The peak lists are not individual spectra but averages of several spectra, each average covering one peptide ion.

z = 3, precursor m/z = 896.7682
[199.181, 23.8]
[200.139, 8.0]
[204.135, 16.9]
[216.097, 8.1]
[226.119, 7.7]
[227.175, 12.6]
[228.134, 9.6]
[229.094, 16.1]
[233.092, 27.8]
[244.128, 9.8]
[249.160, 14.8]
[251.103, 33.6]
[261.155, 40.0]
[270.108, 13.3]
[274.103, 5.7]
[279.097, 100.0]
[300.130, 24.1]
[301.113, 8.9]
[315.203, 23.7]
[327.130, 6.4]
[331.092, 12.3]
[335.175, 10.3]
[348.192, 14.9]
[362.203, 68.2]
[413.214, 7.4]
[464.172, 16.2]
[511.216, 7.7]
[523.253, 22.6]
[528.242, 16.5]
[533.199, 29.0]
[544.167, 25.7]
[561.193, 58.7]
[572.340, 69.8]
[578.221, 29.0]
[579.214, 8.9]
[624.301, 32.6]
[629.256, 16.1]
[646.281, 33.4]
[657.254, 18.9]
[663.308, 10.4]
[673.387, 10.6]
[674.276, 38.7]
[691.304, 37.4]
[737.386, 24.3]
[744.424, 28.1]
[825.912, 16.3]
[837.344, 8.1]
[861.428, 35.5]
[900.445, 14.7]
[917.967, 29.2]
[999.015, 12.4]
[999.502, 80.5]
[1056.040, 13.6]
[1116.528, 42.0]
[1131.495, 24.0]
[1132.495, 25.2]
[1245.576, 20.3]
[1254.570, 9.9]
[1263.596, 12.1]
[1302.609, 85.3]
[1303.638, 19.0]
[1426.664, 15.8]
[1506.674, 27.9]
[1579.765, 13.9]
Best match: YDANNIYLAANYGETRN[Deamidated]ATPITNK - 85%; YDANNIYLAAN[Deamidated]YGETRNATPITNK - 15%
Localization is not certain.
Theoretical neutral mass: 2687.2827 Da | Protein: Outer membrane porin F (ompF, P02931) | Residues: 242-265 | Taxon: Escherichia coli
Fragment matches under the best match: 200.139 -> NI-CO internal | 216.097 -> TN internal | 228.134 -> NI internal | 229.094 -> NN internal | 244.128 -> y2-NH3 | 251.103 -> a2 | 261.155 -> y2 | 279.097 -> b2 | 300.130 -> ANN internal | 301.113 -> DAN internal | 348.192 -> YLA internal | 362.203 -> y3 | 413.214 -> ANNI internal | 464.172 -> b4 | 561.193 -> b5-NH3 | 572.340 -> y5 | 578.221 -> b5 | 663.308 -> a6 | 673.387 -> y6 | 674.276 -> b6-NH3 | 691.304 -> b6 | 744.424 -> y7 | 825.912 -> y15 2+ | 837.344 -> b7-NH3 | 861.428 -> y16 2+ | 917.967 -> y17 2+ | 999.502 -> y18 2+ | 1056.040 -> y19 2+ | 1579.765 -> y14

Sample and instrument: Source species: Escherichia coli. Fragmentation used: HCD.